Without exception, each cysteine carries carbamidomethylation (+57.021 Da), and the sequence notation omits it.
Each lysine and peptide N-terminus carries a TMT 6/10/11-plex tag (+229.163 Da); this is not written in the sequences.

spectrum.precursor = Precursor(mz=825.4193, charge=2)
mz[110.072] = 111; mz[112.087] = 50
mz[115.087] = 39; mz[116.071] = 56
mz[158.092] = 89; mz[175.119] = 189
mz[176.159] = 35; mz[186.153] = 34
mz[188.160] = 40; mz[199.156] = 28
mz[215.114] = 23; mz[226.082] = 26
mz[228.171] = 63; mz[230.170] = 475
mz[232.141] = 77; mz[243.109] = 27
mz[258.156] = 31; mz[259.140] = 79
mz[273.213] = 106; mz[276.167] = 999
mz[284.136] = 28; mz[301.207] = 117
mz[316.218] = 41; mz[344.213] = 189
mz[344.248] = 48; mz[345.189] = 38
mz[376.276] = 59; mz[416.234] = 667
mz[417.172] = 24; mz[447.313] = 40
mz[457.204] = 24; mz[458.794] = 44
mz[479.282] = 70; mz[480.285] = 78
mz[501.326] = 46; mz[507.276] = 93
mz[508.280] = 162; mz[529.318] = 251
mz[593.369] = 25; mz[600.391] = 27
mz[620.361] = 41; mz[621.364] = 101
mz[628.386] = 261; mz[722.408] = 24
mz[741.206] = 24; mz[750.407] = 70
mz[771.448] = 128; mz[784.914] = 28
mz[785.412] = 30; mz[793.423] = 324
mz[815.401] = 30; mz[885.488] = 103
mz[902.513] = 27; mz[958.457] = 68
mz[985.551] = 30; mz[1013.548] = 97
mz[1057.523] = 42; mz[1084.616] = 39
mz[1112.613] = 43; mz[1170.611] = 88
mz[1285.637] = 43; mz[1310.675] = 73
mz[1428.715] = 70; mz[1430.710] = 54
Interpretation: ADIVE(+14.02)NQVM(+15.99)DTR - high
Mods: methylation on E5 and oxidation on M9 | Elemental formula: C65[13C]4H117N18[15N]O25S | Theoretical neutral mass: 1648.8293 Da | Precursor mass error: -3.2 ppm | Cleavages seen: 10 of 11 | From protein: Glutathione S-transferase Mu 1 (Gstm1, P10649) | Residues: 97-108 | Protein's organism: Mus musculus | Precursor neutral mass: 1648.824 Da | Residues the ladder does not order: M9-D10
Ion assignments: 175.119 -> y1; 276.167 -> y2; 301.207 -> b1; 416.234 -> b2; 529.318 -> b3; 628.386 -> b4; 771.448 -> b5; 885.488 -> b6; 1013.548 -> b7; 1112.613 -> b8; 158.092 -> y1-NH3; 258.156 -> y2-H2O; 259.140 -> y2-NH3; 815.401 -> y7-CH4SO; 958.457 -> y8-CH4SO; 1057.523 -> y9-CH4SO; 1170.611 -> y10-CH4SO; 1285.637 -> y11-CH4SO; 1310.675 -> b10-CH4SO; 273.213 -> a1; 501.326 -> a3; 600.391 -> a4; 985.551 -> a7; 1084.616 -> a8; 793.423 -> precursor-CH4SO++; 215.114 -> internal NQ-CO; 243.109 -> internal NQ; 112.087 -> R-NH3 immonium; 230.170 -> intact tag

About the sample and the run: Derived from Mus musculus. Proteins were proteolysed with trypsin. Fragment spectra were generated by HCD and measured on Q Exactive.